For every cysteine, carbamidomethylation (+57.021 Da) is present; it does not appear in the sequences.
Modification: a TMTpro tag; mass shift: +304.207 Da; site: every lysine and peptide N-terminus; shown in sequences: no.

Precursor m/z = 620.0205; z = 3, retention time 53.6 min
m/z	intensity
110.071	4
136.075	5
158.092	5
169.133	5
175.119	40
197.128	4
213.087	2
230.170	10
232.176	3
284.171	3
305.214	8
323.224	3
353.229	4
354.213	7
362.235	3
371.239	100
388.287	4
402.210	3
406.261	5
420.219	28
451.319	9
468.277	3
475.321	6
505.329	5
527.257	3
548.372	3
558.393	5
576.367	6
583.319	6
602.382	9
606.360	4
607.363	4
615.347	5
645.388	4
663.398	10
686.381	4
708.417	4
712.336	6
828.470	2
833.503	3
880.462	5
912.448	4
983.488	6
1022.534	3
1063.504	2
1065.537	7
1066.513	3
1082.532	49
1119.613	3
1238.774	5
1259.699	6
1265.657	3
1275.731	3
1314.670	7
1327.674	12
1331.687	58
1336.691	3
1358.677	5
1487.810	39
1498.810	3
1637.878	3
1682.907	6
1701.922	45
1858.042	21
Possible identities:
* TVASLGQGTRPDPVR [high, 99%]
PTMs: only the fixed ones
Elemental formula: C73[13C]7H137N23[15N]2O25
Theoretical neutral mass: 1857.0393 Da
Error: +0.2 ppm
Bond coverage: 8 of 14
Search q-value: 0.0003
Species: Mus musculus
Order not shown by the fragments: L5-G6, Q7-R10, P11-D12, P13-V14
Marked peaks:
* 158.092 = y1-NH3
* 175.119 = y1
* 305.214 = cleaved tag
* 353.229 = y3-H2O
* 354.213 = y3-NH3
* 371.239 = y3
* 406.261 = b1
* 505.329 = b2
* 548.372 = a3
* 576.367 = b3
* 583.319 = y5
* 645.388 = b4-H2O
* 663.398 = b4
* 833.503 = b6
* 880.462 = y8-NH3
* 1065.537 = y10-NH3
* 1265.657 = y12-NH3
* 1275.731 = b10
* 1336.691 = y13-NH3
* 1487.810 = b12
* 1858.042 = precursor

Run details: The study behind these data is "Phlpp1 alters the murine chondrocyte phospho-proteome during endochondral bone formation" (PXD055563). The origin of the sample is Mus musculus. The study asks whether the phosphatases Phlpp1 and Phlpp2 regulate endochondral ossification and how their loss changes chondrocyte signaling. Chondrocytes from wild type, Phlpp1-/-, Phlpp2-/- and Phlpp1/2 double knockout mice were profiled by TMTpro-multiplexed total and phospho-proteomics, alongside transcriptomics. Experimental condition: material: chondrocytes; extract: total protein (unenriched); fraction: 03. The protein sample was treated with trypsin for digestion. Analysis was carried out on Orbitrap Fusion Lumos.